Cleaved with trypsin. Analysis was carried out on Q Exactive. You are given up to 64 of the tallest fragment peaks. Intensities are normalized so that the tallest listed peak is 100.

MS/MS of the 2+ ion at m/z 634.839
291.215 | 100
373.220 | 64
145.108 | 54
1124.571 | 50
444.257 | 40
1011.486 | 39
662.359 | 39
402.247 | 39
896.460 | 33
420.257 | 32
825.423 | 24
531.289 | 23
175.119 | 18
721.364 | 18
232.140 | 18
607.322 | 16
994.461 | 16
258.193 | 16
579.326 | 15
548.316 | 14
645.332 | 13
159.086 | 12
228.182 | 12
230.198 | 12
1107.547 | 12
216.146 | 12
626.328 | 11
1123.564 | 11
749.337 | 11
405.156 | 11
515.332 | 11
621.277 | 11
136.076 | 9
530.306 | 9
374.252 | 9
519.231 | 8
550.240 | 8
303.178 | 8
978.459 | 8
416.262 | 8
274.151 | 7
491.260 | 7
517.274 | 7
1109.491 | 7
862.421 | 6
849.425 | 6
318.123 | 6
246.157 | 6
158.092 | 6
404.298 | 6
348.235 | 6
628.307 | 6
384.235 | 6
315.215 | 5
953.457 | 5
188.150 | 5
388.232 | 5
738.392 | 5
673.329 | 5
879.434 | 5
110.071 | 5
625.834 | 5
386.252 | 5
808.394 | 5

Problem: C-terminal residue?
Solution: Lysine [K].

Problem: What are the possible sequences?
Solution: [+144.1021]-LDAYNQEK[+144.1021]
P(correct): 99%

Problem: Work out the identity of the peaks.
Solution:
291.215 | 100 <y1>
373.220 | 64 <b2>
145.108 | 54 <intact tag>
1124.571 | 50 <unknown>
444.257 | 40 <b3>
1011.486 | 39 <y7>
662.359 | 39 <y4>
402.247 | 39 <y2-H2O>
896.460 | 33 <y6>
420.257 | 32 <y2>
825.423 | 24 <y5>
531.289 | 23 <y3-NH3>
175.119 | 18 <unknown>
721.364 | 18 <b5>
232.140 | 18 <unknown>
607.322 | 16 <b4>
994.461 | 16 <y7-NH3>
258.193 | 16 <b1>
579.326 | 15 <a4>
548.316 | 14 <y3>
645.332 | 13 <y4-NH3>
159.086 | 12 <unknown>
228.182 | 12 <unknown>
230.198 | 12 <a1>
1107.547 | 12 <unknown>
216.146 | 12 <unknown>
626.328 | 11 <precursor-NH3++>
1123.564 | 11 <unknown>
749.337 | 11 <unknown>
405.156 | 11 <unknown>
515.332 | 11 <unknown>
621.277 | 11 <unknown>
136.076 | 9 <immonium Y>
530.306 | 9 <y3-H2O>
374.252 | 9 <unknown>
519.231 | 8 <unknown>
550.240 | 8 <unknown>
303.178 | 8 <unknown>
978.459 | 8 <b7>
416.262 | 8 <a3>
274.151 | 7 <unknown>
491.260 | 7 <unknown>
517.274 | 7 <unknown>
1109.491 | 7 <unknown>
862.421 | 6 <unknown>
849.425 | 6 <b6>
318.123 | 6 <unknown>
246.157 | 6 <unknown>
158.092 | 6 <unknown>
404.298 | 6 <unknown>
348.235 | 6 <unknown>
628.307 | 6 <unknown>
384.235 | 6 <unknown>
315.215 | 5 <unknown>
953.457 | 5 <unknown>
188.150 | 5 <unknown>
388.232 | 5 <unknown>
738.392 | 5 <unknown>
673.329 | 5 <unknown>
879.434 | 5 <y6-NH3>
110.071 | 5 <unknown>
625.834 | 5 <precursor-H2O++>
386.252 | 5 <unknown>
808.394 | 5 <y5-NH3>

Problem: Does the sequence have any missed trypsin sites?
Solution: No missed sites.

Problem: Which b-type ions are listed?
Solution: b1, b2, b3, b4, b5, b6 and b7.